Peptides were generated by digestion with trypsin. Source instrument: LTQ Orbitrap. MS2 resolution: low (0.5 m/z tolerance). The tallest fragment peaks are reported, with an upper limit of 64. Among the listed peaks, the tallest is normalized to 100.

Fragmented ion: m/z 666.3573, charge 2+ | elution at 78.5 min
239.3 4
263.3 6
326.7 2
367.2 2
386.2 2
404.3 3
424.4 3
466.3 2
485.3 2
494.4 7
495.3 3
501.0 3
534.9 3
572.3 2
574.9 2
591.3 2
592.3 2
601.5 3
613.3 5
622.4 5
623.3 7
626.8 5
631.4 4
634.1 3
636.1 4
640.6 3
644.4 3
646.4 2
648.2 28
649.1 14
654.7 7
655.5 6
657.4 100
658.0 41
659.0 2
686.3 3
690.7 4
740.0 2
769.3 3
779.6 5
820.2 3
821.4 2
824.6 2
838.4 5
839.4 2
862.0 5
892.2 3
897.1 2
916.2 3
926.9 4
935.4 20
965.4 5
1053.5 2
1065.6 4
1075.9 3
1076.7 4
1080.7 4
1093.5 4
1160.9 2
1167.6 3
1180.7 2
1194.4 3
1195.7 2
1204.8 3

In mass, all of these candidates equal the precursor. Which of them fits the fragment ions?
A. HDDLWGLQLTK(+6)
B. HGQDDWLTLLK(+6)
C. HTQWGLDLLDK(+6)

The answer is HTQWGLDLLDK(+6), option C.

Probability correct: 99%
Identified fragments: 239.3 [b2] | 367.2 [b3] | 494.4 [y4] | 495.3 [y4+i] | 657.4 [parent-H2O(2+)] | 779.6 [y7] | 838.4 [b7] | 839.4 [b7+i] | 965.4 [y8] | 1093.5 [y9]